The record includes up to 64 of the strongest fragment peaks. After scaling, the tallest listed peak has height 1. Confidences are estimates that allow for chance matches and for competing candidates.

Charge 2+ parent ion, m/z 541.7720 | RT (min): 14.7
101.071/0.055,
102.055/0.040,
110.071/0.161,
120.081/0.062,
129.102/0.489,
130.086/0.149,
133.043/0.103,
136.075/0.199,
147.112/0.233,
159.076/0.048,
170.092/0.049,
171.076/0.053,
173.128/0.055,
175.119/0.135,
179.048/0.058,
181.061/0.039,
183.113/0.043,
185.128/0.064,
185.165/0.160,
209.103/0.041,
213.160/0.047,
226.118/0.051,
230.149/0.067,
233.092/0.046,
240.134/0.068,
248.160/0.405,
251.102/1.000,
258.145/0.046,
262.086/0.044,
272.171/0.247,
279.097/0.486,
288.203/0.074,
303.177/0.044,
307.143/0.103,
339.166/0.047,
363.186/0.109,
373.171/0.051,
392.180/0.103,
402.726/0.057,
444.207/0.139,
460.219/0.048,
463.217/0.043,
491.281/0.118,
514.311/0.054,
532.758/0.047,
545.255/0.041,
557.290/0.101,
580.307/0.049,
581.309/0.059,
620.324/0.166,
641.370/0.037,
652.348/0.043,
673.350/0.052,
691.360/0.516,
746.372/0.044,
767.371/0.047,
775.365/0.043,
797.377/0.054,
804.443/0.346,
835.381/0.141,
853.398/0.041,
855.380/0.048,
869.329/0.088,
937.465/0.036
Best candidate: DYLAEKDTK (very strong, 99%)
Precursor mass error: +0.3 ppm
Matched intensity: 66%
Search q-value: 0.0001
Peak annotations:
  147.112 y1+
  248.160 y2+
  363.186 y3+
  491.281 y4+
  620.324 y5+
  691.360 y6+
  804.443 y7+
  402.726 y7++
  279.097 b2+
  392.180 b3+
  463.217 b4+
  835.381 b7+
  129.102 y1-H2O+
  130.086 y1-NH3+
  230.149 y2-H2O+
  673.350 y6-H2O+
  251.102 a2+
  185.128 internal LA
  240.134 internal EK-H2O
  258.145 internal EK
  373.171 internal EKD
  444.207 internal AEKD
  102.055 immonium E
  136.075 immonium Y

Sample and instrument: The sample material stems from Actinia fragacea. The sample: material: nematocysts; extract: SDT buffer protein extract, trypsin digest. Proteins were cut into peptides with trypsin. Source instrument: Q Exactive HF.